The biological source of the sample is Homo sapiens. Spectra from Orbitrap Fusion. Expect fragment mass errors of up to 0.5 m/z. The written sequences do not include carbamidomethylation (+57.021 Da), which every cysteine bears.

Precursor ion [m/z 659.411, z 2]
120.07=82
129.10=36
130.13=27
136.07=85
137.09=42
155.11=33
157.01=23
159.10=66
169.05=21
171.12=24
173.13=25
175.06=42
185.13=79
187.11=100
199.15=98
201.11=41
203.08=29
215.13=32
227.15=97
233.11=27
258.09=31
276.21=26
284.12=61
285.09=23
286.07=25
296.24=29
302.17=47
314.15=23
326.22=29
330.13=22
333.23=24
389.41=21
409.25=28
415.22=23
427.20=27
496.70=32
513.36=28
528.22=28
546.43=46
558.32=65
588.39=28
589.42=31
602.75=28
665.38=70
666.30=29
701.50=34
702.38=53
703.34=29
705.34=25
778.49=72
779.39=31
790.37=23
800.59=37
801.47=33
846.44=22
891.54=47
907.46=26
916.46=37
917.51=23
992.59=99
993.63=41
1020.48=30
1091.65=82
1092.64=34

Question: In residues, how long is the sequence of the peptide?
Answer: Its length is 11 residues.

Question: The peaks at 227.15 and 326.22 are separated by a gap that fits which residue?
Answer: They sit 99.07 apart, and that matches valine (V) (residue mass 99.07).

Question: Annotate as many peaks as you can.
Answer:
185.13	y1 +R[+10.0083]
314.15	y2 +E
528.22	y4 +TL
665.38	y5 +H
333.23	y5 2+
778.49	y6 +L
891.54	y7 +L
992.59	y8 +T
1091.65	y9 +V
546.43	y9 2+
227.15	b2 +IL
326.22	b3 +V
296.24	y2-H2O
199.15	a2
409.25	b4-H2O or y3-H2O
427.20	y3 or b4
666.30	y5 iso1
779.39	y6 iso1
993.63	y8 iso1
1092.64	y9 iso1

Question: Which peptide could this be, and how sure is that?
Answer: ILVTLLHTLER[+10.0083]
Chance of being right: 99%

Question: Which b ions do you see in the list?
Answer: b2 and b3.